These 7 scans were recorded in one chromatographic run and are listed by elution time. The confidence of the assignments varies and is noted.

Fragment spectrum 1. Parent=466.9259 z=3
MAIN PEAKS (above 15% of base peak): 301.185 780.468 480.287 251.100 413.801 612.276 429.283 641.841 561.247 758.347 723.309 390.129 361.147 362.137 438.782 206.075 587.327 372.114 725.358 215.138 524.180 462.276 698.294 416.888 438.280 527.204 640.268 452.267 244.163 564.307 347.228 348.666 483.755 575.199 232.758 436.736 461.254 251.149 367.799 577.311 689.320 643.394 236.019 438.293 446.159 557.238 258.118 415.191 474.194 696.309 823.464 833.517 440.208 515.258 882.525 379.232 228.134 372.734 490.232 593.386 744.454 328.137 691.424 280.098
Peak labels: y3 +PGK 301.185, y4 +K 429.283, y7 +HTL 780.468, b2 +VQ 228.134, y8-H2O++ 438.280, y10-H2O++ 577.311, y11-NH3++ 641.841, p-NH3+++ 461.254
Peptide: VQDYLHTLKPGK 90%

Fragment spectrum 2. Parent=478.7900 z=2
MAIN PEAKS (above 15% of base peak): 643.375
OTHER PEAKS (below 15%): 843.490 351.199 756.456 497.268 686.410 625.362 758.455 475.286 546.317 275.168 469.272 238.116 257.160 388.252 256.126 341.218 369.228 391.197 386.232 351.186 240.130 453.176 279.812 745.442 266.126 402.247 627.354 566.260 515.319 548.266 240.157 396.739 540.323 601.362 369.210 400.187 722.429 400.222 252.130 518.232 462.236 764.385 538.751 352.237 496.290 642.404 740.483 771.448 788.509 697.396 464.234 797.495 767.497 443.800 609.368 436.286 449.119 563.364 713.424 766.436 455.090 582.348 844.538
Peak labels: y2 +QK 275.168, y3 +L 388.252, y4 +S 475.286, y5 +A 546.317, y6 +P 643.375, y7 +I 756.456, y8 +S 843.490, y2-H2O 257.160, y6-H2O 625.362, internal PAS-H2O 238.116, internal PAS 256.126, internal SIPA 369.210, internal PASLQ 497.268
Peptide: ISIPASLQK 99%

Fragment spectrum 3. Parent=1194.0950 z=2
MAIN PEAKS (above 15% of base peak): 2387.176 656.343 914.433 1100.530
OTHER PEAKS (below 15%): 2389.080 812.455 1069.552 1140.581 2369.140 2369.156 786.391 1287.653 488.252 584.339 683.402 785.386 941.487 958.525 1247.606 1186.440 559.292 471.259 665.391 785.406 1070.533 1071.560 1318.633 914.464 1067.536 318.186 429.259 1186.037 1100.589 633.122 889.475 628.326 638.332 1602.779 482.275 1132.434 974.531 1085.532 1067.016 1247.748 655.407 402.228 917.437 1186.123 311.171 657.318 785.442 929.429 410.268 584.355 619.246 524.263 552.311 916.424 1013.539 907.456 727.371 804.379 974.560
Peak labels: y5 488.252, y6 +A 559.292, y7 +P 656.343, y8 +E 785.386, y9 +E 914.433, y11 +SV 1100.530, y12 +F 1247.606, y13 +A 1318.633, b5 471.259, b6 +I 584.339, b7 +V 683.402, b8 +E 812.455, b9 +E 941.487, b10 +Q 1069.552, b11 +A 1140.581, b12 +F 1287.653, b15 +SVE 1602.779, b7-H2O 665.391, a7 655.407, p 2387.176
Peptide: AIASQIVEEQAFSVEEPAGNAAR 99%

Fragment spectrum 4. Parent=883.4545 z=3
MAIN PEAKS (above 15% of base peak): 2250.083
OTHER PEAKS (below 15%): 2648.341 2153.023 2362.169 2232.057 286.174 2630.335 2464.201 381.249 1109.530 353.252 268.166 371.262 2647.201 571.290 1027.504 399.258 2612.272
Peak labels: y19 2153.023, y20 +P 2250.083, y22 +TL 2464.201, b3 +LAT 286.174, b4 +L 399.258, y20-H2O 2232.057, b3-H2O 268.166, b4-H2O 381.249, a4 371.262, p 2648.341
Peptide: LATLPPSGQVLPHNNPC(+57.02)YITGWGR 60%

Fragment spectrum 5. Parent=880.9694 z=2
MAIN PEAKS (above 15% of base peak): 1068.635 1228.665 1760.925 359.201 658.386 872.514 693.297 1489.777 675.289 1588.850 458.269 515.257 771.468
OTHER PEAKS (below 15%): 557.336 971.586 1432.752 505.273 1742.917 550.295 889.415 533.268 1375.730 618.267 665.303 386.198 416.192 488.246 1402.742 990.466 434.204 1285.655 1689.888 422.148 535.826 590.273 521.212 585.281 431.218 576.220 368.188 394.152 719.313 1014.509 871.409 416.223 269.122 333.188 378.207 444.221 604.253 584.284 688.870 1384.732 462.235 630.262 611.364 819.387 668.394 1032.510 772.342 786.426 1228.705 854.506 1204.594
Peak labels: y3 +PSR 359.201, y4 +V 458.269, y5 +V 557.336, y6 +T 658.386, y7 +L 771.468, y8 +T 872.514, y9 +V 971.586, y10 +P 1068.635, y11 +C(+57.02) 1228.665, y12 +F 1375.730, y13 +G 1432.752, y14 +G 1489.777, y15 +V 1588.850, y16 +T 1689.888, b5 386.198, b6 +F 533.268, b7 +C(+57.02) 693.297, b9 +PV 889.415, b10 +T 990.466, b12 +LT 1204.594, b14 +VV 1402.742, y8-H2O 854.506, b5-H2O 368.188, b6-H2O 515.257, b7-H2O 675.289, b8-H2O 772.342, b9-H2O 871.409, b13-H2O 1285.655, b14-H2O 1384.732, a6 505.273, a7 665.303, p 1760.925, internal GGFC(+57.02) 422.148
Peptide: ATVGGFC(+57.02)PVTLTVVPSR 99%

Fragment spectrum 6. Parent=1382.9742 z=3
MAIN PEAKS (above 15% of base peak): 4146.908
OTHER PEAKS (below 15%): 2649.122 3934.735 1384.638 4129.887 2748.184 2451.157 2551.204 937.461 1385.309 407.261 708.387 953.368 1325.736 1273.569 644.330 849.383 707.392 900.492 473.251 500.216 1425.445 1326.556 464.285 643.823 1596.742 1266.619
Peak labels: y3 +FLK 407.261, y4 +G 464.285, y9 937.461, y16++ 849.383, y24 2649.122, y25 +V 2748.184, y35 3934.735, b11++ 643.823, b22 2551.204, p 4146.908, internal C(+57.02)LPE 500.216, b11++ 13C 644.330
Peptide: VLPAC(+57.02)LPEKDYIVPSDTEC(+57.02)YVTGWGETEETGGEGFLK 90%

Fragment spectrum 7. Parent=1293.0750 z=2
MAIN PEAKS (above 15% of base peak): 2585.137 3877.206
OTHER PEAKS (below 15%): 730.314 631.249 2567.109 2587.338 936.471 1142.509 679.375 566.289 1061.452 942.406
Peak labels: y4 566.289, y5 +L 679.375, y7 +QE 936.471, b6 631.249, b7 +V 730.314, b10 +ETT 1061.452, b9-H2O 942.406, b11-H2O 1142.509, p 2585.137
Peptide: DC(+57.02)IGNAVETTVC(+57.02)DDVQELDYLR 90%

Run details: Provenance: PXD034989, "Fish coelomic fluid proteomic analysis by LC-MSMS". The peptides come from proteins digested with trypsin. The spectra were recorded on timsTOF Pro.